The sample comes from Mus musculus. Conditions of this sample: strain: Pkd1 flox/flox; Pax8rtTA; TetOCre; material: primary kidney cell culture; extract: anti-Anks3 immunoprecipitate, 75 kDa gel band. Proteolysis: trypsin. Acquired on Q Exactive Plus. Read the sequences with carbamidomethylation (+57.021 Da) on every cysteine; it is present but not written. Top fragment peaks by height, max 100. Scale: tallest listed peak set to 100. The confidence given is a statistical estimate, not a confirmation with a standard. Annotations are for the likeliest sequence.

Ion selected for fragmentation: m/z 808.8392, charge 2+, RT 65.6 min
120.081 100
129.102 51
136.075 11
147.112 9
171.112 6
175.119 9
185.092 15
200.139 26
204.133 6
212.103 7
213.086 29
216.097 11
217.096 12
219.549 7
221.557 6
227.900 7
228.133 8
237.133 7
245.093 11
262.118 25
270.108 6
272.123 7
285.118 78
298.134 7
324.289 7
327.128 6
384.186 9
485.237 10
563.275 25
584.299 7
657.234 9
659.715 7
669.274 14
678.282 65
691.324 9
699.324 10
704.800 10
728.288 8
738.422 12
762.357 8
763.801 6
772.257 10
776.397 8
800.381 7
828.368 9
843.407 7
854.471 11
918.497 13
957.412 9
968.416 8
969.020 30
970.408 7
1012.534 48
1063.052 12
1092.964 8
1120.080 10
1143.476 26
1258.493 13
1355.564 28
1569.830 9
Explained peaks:
mz,ion
120.081,imm(F)
285.118,y2
678.282,y12(2+)
213.086,PD internal
1355.564,y12
1143.476,y10
262.118,b2
185.092,PD-28 internal
669.274,y12-18(2+)
1258.493,y11
245.093,b2-17
699.324,y6
485.237,y4
957.412,y8
828.368,y7
657.234,PDGEEE internal
384.186,y3
212.103,NP internal
584.299,y5
237.133,VH internal
270.108,PDG internal
327.128,NPD internal
Sequences that fit:
  FNPDGEEEDVTVHE [99%]
Formula: C68H97N17O29 | Precursor mass error: +0.0 ppm | Share of listed intensity explained: 51% | Source protein: Centrosomal protein of 170 kDa (Cep170, Q6A065) | Location: 1575-1588 | Taxon: Mus musculus | Measured neutral mass: 1615.664 Da | Residues the ladder does not order: F1-N2, G5-E6, H13-E14